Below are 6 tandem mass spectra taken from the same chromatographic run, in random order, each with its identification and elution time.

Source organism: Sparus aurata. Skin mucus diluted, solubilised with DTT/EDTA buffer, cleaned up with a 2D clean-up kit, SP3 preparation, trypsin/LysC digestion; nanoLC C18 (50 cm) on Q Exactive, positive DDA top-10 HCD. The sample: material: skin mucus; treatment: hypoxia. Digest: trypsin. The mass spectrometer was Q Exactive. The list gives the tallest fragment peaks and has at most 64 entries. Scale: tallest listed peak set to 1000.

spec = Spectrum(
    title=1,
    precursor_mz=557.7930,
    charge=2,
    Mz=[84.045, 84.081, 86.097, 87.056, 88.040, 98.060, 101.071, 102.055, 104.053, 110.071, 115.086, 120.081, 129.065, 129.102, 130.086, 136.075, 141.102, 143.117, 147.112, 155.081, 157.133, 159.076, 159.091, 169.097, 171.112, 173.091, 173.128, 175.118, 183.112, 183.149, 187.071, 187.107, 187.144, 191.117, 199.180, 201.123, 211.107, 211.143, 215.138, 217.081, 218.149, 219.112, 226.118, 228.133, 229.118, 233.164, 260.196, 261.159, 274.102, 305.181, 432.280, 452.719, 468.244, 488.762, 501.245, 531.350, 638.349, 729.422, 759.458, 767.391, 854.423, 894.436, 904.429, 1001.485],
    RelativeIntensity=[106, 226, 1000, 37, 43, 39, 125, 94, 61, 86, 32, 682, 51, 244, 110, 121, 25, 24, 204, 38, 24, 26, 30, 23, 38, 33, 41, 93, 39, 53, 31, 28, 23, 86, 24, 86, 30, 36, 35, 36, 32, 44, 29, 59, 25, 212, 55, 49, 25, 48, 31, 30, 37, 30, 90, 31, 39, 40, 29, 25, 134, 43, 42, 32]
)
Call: LFSEGLYSAK
Assignment confidence: 99%
Fragment ions: 147.112 y1 +K; 218.149 y2 +A; 305.181 y3 +S; 468.244 y4 +Y; 638.349 y6 +GL; 767.391 y7 +E; 854.423 y8 +S; 1001.485 y9 +F; 501.245 y9^2+; 261.159 b2 +LF; 129.102 y1-H2O; 130.086 y1-NH3; 201.123 y2-NH3; 233.164 a2; 143.117 GL-CO internal; 159.076 SA internal; 171.112 GL internal; 187.071 EG internal; 217.081 SE internal; 274.102 SEG internal; 84.045 immonium E-H2O; 84.081 immonium K-NH3; 86.097 immonium L/I; 102.055 immonium E; 120.081 immonium F; 136.075 immonium Y
Elution time: 70.5 minutes

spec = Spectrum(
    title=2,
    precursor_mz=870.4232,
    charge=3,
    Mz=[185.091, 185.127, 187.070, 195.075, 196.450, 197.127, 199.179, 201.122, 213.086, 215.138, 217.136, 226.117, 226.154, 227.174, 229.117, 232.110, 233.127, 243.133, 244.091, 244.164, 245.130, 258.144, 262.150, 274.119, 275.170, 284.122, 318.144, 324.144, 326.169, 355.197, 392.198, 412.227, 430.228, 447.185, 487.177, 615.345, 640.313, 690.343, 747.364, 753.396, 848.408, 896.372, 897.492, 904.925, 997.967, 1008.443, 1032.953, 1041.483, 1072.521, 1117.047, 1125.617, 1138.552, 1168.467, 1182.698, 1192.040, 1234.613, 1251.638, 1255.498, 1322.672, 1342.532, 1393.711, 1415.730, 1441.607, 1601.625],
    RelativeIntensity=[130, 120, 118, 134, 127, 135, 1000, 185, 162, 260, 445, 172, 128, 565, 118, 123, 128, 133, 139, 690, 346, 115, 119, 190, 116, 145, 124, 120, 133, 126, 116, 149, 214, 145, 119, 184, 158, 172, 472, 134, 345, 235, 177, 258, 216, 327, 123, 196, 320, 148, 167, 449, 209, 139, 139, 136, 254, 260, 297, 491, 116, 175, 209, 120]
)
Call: LIETASWGDDQAAIEQQLNNHQK
Assignment confidence: 99%
Fragment ions: 275.170 y2 +QK; 412.227 y3 +H; 640.313 y5 +NN; 753.396 y6 +L; 1138.552 y9 +EQQ; 1251.638 y10 +I; 1322.672 y11 +A; 1393.711 y12 +A; 904.925 y16^2+; 997.967 y17^2+ +W; 1041.483 y18^2+ +S; 1192.040 y21^2+ +ETA; 227.174 b2 +LI; 258.144 y2-NH3; 1234.613 y10-NH3; 199.179 a2
Another precursor seems to contribute: MLFTSNSDIC[Carbamidomethyl]VSSC[Carbamidomethyl]C[Carbamidomethyl]TGPYGEPK, 3+, precursor 870.70. Ions: 244.164 y2; 245.130 b2; 392.198 b3; 430.228 y4; 690.343 y6; 747.364 y7; 848.408 y8; 896.372 b8; 1008.443 y9; 1168.467 y10; 1255.498 y11; 1342.532 y12; 1441.607 y13; 1601.625 y14
Elution time: 106.7 minutes

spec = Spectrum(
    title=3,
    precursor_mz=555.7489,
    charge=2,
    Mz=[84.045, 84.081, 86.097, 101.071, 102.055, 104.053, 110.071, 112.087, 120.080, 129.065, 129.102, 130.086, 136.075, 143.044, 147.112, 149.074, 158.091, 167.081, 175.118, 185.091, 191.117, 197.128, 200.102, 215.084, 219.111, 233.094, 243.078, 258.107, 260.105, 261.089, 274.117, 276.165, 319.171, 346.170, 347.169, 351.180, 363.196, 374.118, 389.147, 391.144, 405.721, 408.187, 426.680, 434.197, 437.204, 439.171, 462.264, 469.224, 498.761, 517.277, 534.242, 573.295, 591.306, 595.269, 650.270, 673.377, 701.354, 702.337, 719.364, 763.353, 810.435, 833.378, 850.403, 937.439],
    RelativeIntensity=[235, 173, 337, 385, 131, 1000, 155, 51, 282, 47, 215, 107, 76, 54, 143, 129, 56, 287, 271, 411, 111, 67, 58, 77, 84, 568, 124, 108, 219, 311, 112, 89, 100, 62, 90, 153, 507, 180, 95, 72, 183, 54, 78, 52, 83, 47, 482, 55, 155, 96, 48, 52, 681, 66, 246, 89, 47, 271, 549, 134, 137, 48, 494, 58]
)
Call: EMMQEVSTR
Assignment confidence: 99%
Fragment ions: 175.118 y1 +R; 276.165 y2 +T; 363.196 y3 +S; 462.264 y4 +V; 591.306 y5 +E; 719.364 y6 +Q; 850.403 y7 +M; 261.089 b2 +EM; 158.091 y1-NH3; 346.170 y3-NH3; 573.295 y5-H2O; 701.354 y6-H2O; 702.337 y6-NH3; 351.180 y6-H2O^2+; 833.378 y7-NH3; 243.078 b2-H2O; 374.118 b3-H2O; 102.055 a1; 233.094 a2; 258.107 QE internal; 260.105 MQ internal; 389.147 MQE internal; 391.144 MMQ internal; 84.045 immonium E-H2O; 101.071 immonium Q; 104.053 immonium M; 112.087 immonium R-NH3
Elution time: 31.2 minutes

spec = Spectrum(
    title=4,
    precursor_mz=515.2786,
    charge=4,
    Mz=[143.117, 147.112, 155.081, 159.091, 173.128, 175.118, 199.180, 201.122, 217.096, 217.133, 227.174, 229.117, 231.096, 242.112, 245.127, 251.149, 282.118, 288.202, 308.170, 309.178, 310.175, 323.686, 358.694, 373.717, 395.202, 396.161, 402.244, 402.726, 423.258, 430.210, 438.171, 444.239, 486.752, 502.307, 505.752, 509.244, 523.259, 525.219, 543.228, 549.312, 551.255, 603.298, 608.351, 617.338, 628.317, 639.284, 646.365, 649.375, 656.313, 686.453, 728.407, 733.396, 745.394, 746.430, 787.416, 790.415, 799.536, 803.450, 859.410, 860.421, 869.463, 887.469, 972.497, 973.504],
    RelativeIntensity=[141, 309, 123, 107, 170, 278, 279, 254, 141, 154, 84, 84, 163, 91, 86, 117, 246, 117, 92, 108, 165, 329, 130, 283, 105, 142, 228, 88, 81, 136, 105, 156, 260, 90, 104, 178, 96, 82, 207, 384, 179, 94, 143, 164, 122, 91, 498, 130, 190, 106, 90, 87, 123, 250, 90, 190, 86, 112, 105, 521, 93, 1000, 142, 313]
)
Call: LSVHHAAAQGLIDQGHLYK
Assignment confidence: 99%
Fragment ions: 147.112 y1 +K; 310.175 y2 +Y; 423.258 y3 +L; 617.338 y5 +GH; 745.394 y6 +Q; 860.421 y7 +D; 973.504 y8 +I; 201.122 b2 +LS; 358.694 b7^2+; 787.416 b8 +A; 972.497 b10 +QG; 486.752 b10^2+; 173.128 a2; 308.170 GHL internal; 438.171 DQGH internal
Elution time: 88.4 minutes

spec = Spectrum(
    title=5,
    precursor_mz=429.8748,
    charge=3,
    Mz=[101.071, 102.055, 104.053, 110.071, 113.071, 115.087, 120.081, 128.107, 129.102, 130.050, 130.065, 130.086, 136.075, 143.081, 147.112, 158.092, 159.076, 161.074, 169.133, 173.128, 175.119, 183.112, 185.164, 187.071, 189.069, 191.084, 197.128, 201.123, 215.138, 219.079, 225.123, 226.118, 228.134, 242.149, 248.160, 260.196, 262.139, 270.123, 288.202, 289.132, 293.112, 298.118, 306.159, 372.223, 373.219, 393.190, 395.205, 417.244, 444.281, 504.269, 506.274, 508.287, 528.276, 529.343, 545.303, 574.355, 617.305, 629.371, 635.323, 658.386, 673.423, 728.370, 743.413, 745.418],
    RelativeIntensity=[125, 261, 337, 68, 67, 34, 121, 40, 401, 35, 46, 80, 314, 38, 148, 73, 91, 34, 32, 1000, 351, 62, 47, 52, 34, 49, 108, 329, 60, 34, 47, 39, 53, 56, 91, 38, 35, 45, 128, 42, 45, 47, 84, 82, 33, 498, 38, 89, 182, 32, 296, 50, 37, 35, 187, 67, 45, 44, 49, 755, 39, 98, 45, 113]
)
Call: MKYETELSMR
Assignment confidence: 98%
Fragment ions: 175.119 y1 +R; 306.159 y2 +M; 393.190 y3 +S; 506.274 y4 +L; 635.323 y5 +E; 158.092 y1-NH3; 289.132 y2-NH3; 617.305 y5-H2O; 102.055 immonium E; 104.053 immonium M; 136.075 immonium Y
Elution time: 48.2 minutes

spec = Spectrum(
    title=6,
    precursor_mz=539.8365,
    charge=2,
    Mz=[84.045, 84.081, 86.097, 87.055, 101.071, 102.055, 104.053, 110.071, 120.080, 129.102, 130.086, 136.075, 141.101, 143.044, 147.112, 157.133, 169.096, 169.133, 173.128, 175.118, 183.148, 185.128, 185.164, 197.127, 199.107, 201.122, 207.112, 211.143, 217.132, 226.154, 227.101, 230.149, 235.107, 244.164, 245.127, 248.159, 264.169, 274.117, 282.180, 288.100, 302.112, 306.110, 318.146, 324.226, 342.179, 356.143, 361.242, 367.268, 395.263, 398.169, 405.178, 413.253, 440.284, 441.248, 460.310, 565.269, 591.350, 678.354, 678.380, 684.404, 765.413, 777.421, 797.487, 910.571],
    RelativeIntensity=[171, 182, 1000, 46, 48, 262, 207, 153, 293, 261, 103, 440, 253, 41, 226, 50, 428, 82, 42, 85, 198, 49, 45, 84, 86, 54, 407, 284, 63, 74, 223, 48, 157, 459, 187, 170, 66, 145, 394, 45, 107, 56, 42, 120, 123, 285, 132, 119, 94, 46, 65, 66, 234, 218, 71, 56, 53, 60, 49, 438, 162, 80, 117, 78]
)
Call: APLLPFPVPK
Assignment confidence: 99%
Fragment ions: 147.112 y1 +K; 244.164 y2 +P; 440.284 y4 +PV; 684.404 y6 +PF; 797.487 y7 +L; 910.571 y8 +L; 169.096 b2 +AP; 282.180 b3 +L; 395.263 b4 +L; 129.102 y1-H2O; 130.086 y1-NH3; 226.154 y2-H2O; 264.169 b3-H2O; 141.101 a2; 367.268 a4; 324.226 PLL internal; 342.179 PFP internal; 441.248 PFPV internal; 84.081 immonium K-NH3; 86.097 immonium L/I; 120.080 immonium F
Elution time: 119.8 minutes